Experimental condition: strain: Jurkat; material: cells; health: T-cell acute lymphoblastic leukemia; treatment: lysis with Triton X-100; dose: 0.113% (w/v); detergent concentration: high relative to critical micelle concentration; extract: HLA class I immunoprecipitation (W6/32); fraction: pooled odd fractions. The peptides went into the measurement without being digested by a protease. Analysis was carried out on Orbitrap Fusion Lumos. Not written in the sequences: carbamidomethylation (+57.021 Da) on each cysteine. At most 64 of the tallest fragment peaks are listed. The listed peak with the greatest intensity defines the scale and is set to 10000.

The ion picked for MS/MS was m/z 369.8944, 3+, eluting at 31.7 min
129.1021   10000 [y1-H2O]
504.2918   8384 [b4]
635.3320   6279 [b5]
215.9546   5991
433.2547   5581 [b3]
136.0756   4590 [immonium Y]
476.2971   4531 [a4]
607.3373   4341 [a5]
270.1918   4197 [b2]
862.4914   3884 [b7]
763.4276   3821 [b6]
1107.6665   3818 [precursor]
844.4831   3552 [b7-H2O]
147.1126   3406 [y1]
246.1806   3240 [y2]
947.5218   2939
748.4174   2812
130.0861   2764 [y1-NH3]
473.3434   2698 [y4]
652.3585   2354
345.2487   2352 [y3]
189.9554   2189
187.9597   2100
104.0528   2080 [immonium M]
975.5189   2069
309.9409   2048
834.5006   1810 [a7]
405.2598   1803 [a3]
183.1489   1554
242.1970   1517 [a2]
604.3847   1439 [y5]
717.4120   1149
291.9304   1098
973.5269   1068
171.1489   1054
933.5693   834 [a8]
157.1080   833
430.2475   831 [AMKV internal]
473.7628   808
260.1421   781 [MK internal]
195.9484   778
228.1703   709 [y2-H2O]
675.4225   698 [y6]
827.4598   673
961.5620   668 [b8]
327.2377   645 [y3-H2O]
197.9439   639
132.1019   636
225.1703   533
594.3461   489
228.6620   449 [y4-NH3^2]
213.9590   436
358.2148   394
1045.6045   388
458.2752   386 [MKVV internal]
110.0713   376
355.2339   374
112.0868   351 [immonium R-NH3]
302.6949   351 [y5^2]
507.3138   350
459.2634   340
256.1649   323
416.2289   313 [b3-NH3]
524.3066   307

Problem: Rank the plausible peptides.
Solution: RIYAMKVVK - 99%

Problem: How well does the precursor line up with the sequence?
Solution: From the calculated m/z, 369.8951, an error of -1.8 ppm follows.

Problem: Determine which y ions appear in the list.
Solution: y1, y2, y3, y4, y5 and y6.

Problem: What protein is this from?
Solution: Protein kinase C iota type (PRKCI, P41743), residues 278 to 286.